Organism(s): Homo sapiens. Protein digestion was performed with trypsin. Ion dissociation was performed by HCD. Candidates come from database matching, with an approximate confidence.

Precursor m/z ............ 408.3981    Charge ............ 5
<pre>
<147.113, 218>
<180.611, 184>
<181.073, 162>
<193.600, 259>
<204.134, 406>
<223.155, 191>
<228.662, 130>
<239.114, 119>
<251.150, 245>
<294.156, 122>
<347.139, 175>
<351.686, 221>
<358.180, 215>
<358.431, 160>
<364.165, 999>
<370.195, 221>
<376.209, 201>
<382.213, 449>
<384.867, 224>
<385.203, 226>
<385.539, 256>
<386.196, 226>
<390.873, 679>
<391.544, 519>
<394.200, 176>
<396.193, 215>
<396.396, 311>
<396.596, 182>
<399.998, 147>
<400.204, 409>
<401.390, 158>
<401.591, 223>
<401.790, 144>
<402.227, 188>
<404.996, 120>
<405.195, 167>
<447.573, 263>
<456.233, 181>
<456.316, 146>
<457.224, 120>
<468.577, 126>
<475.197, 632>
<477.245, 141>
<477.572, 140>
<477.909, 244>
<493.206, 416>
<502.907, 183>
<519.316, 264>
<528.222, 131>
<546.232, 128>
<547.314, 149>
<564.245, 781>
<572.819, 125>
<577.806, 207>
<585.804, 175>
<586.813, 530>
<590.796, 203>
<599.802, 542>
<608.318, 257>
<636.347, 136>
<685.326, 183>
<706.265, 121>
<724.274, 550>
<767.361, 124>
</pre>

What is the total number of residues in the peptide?
Number of residues: 17.

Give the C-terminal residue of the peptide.
Lysine, i.e. K.

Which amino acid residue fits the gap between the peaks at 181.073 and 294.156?
The separation is 113.083, consistent with leucine or isoleucine (L/I) at residue mass 113.084.

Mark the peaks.
m/z 147.113: y1
m/z 204.134: y2
m/z 364.165: y3
m/z 493.206: y4
m/z 564.245: y5
m/z 724.274: y6
m/z 685.326: y12^2
m/z 457.224: y12^3
m/z 502.907: y13^3
m/z 181.073: b1
m/z 294.156: b2
m/z 608.318: b10^2
m/z 347.139: y3-17
m/z 475.197: y4-18
m/z 546.232: y5-18
m/z 706.265: y6-18
m/z 599.802: b10-17^2
m/z 404.996: precursor-17^5
m/z 405.195: precursor-17^5 13C

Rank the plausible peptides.
1) (carb)-HLHTHGPRVHVC(cam)AEC(cam)GK | very strong, 99%

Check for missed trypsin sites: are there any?
No cut occurred after R8, so the count is 1.

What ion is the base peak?
Peak at m/z 364.165, assigned y3: the last 3 residues (CGK), charge 1+.